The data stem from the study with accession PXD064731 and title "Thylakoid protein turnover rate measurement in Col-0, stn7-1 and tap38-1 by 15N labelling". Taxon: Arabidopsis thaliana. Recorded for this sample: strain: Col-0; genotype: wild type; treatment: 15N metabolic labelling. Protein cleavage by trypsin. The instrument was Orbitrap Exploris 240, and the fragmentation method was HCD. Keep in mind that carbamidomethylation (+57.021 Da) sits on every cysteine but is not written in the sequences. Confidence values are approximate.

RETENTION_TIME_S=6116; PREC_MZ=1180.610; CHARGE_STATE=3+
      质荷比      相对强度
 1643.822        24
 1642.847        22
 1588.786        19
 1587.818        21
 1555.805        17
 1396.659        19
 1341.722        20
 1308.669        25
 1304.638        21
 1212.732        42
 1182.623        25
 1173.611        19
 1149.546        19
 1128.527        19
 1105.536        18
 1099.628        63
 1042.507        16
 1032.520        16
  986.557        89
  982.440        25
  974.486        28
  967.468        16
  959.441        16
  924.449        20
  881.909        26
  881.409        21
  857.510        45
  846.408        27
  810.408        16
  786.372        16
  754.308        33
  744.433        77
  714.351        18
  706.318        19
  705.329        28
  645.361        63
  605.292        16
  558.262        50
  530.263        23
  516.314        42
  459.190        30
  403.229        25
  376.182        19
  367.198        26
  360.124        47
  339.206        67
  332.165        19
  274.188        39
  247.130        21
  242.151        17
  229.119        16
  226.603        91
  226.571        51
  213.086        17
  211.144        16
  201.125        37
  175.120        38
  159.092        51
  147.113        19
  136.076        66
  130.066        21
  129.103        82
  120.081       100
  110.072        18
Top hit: (-17.03)-QVGVPDM(+15.99)VVFLNKEDQVDDAELLELVELEVR
Conf.: fairly high
Elemental formula: C156H251N37O54S
Bond coverage: 14 of 30
Residues whose order the peaks leave open: Q1-V4, P5-V9, F10-E14, D15-V17, D18-E21
Explained peaks: 120.081 imm F; 175.120 y1; 274.188 y2; 360.124 internal PDM(+15.99); 367.198 b4; 403.229 y3; 459.190 internal VPDM(+15.99); 516.314 y4; 558.262 internal PDM(+15.99)VV; 645.361 y5; 705.329 internal PDM(+15.99)VVF; 744.433 y6; 857.510 y7; 924.449 b9; 986.557 y8; 1099.628 y9; 1212.732 y10; 1308.669 y22²⁺; 1555.805 b14; 1642.847 y14